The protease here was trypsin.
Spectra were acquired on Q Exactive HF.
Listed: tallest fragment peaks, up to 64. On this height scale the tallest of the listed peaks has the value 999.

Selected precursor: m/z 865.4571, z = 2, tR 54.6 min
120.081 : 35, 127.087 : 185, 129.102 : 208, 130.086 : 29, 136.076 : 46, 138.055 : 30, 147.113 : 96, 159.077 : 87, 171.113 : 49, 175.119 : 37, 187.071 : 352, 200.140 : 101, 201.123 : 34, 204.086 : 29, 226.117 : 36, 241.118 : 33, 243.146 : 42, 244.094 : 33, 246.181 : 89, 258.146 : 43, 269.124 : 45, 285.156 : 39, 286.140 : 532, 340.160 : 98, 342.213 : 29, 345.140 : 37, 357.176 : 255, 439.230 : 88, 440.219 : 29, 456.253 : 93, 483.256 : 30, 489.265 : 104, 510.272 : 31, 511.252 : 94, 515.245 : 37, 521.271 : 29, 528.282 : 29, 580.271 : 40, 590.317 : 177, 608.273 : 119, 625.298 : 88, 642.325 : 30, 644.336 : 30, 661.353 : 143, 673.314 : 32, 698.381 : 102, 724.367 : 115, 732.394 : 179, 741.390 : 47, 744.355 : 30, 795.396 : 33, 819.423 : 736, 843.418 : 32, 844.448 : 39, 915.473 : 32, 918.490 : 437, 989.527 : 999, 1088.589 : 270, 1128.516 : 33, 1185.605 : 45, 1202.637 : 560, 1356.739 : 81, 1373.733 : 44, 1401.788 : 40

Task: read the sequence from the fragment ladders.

Precursor m/z 865.4571, charge 2+, neutral mass 1728.900 Da.

y ions, from the C-terminus, starting at water plus a proton (19.018):
y1 147.113: +128.095 = K
y2 246.181: +99.068 = V
y4 489.265: +243.084 = a gap that may be D + Q, or E + N, or G + W (this step gives no order)
y5 590.317: +101.052 = T
y6 661.353: +71.036 = A
y7 732.394: +71.041 = A
y8 819.423: +87.029 = S
y9 918.490: +99.067 = V
y10 989.527: +71.037 = A
y11 1088.589: +99.062 = V
y12 1202.637: +114.048 = N
y13 1373.733: +171.096 = K(+43.01)
Beyond the last y ion, up to the whole peptide (MH+): 356.17 = an unresolved gap

For the b series, read from the N-terminus and start from a proton (1.007):
b(n) 187.071: +186.064 = a gap that may be W, or A + D, or E + G (this step gives no order)
b(n) 286.140: +99.069 = V
b(n) 357.176: +71.036 = A
b(n) 528.282: +171.106 = K(+43.01)
b(n) 642.325: +114.043 = N
b(n) 741.390: +99.065 = V

The steps fix [gap 186.064]VAK(carb)NVAVSAAT[gap 243.084]VK, where a mass stands for residues that they leave open.

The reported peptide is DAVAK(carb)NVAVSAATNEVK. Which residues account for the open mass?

DA accounts for the 186.064 gap (calc. 186.064).
NE accounts for the 243.084 gap (calc. 243.086).
Whole peptide: calculated 1728.901 Da, measured 1728.900.

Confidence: good, 90%
Labelled peaks:
y1: 147.11
y2: 246.18
y4: 489.27
y5: 590.32
y6: 661.35
y7: 732.39
y8: 819.42
y9: 918.49
y10: 989.53
y11: 1088.59
y12: 1202.64
y13: 1373.73
b2: 187.07
b3: 286.14
b4: 357.18
b5: 528.28
b6: 642.33
b7: 741.39
b9²⁺: 456.25
y1-H2O: 129.10
y1-NH3: 130.09
y12-NH3: 1185.61
b5-H2O: 510.27
b5-NH3: 511.25
b6-NH3: 625.30
b7-NH3: 724.37
b8-NH3: 795.40
a2: 159.08
a3: 258.15
int. AV: 171.11
int. AK(carb): 243.15
int. NE: 244.09
int. NVA: 285.16
int. VAK(carb): 342.21
int. TNE: 345.14